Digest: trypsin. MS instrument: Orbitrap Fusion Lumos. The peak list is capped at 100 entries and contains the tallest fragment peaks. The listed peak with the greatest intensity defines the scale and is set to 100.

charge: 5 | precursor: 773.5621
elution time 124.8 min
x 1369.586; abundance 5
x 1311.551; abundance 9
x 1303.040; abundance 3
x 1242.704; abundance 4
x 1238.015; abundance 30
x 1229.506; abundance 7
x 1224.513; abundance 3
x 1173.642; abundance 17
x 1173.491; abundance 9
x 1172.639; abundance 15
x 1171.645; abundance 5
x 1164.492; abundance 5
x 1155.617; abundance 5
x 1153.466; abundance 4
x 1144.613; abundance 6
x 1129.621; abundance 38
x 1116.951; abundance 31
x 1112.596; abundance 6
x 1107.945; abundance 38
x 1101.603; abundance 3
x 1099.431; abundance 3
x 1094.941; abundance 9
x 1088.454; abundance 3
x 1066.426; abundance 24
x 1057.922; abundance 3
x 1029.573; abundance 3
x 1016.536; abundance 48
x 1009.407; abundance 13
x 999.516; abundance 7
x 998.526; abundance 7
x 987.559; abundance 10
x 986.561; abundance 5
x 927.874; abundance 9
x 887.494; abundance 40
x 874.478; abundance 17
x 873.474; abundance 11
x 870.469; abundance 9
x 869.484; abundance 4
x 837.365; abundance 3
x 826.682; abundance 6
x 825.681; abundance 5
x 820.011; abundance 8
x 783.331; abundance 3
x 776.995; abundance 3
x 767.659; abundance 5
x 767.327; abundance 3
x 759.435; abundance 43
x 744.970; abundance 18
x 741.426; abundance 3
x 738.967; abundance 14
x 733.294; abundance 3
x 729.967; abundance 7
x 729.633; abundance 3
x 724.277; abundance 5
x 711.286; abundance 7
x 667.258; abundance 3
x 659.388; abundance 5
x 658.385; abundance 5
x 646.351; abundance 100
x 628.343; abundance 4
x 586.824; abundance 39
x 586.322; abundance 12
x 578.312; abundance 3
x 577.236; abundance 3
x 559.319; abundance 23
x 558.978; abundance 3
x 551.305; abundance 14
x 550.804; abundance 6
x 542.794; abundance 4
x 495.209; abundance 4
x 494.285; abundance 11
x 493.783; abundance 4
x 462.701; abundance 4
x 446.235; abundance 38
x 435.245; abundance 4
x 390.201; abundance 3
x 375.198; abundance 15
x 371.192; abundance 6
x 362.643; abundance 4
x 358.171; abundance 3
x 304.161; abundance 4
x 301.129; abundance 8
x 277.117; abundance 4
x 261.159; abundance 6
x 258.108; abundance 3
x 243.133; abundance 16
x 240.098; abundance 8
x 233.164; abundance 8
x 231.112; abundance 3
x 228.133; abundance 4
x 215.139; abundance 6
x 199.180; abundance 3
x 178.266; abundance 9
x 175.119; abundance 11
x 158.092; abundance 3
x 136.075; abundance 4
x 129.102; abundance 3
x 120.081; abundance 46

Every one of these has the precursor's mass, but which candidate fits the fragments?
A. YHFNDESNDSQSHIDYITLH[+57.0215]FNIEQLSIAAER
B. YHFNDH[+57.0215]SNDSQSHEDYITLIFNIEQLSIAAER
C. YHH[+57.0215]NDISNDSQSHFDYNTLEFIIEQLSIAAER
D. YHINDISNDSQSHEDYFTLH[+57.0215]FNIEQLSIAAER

Answer: C
Matched b and y ions: 11 for A, 11 for B, 29 for C and 11 for D.

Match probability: 0.85
Peak labels: 175.119 = y(1) +R | 304.161 = y(2) +E | 375.198 = y(3) +A | 446.235 = y(4) +A | 559.319 = y(5) +I | 646.351 = y(6) +S | 759.435 = y(7) +L | 887.494 = y(8) +Q | 1016.536 = y(9) +E | 1129.621 = y(10) +I | 1242.704 = y(11) +I | 301.129 = b(2) +YH | 495.209 = b(3) +H[+57.0215] | 724.277 = b(5) +ND | 362.643 = b(5)(2+) | 837.365 = b(6) +I | 462.701 = b(7)(2+) +S | 1153.466 = b(9) +ND | 577.236 = b(9)(2+) | 927.874 = b(15)(2+) | 1009.407 = b(16)(2+) +Y | 1066.426 = b(17)(2+) +N | 711.286 = b(17)(3+) | 1116.951 = b(18)(2+) +T | 744.970 = b(18)(3+) | 1173.491 = b(19)(2+) +L | 1238.015 = b(20)(2+) +E | 825.681 = b(20)(3+) | 1311.551 = b(21)(2+) +F | 158.092 = y(1)-NH3 | 358.171 = y(3)-NH3 | 628.343 = y(6)-H2O | 741.426 = y(7)-H2O | 869.484 = y(8)-H2O | 870.469 = y(8)-NH3 | 435.245 = y(8)-H2O(2+) | 998.526 = y(9)-H2O | 999.516 = y(9)-NH3 | 1112.596 = y(10)-NH3 | 1057.922 = b(17)-NH3(2+) | 1107.945 = b(18)-H2O(2+) | 1164.492 = b(19)-H2O(2+) | 1229.506 = b(20)-NH3(2+) | 1303.040 = b(21)-NH3(2+) | 215.139 = internal TL | 233.164 = internal FI-CO | 240.098 = internal EQ-H2O | 243.133 = internal LE | 258.108 = internal EQ | 261.159 = internal FI | 277.117 = internal EF | 371.192 = internal IEQ | 390.201 = internal LEF | 120.081 = immonium F | 136.075 = immonium Y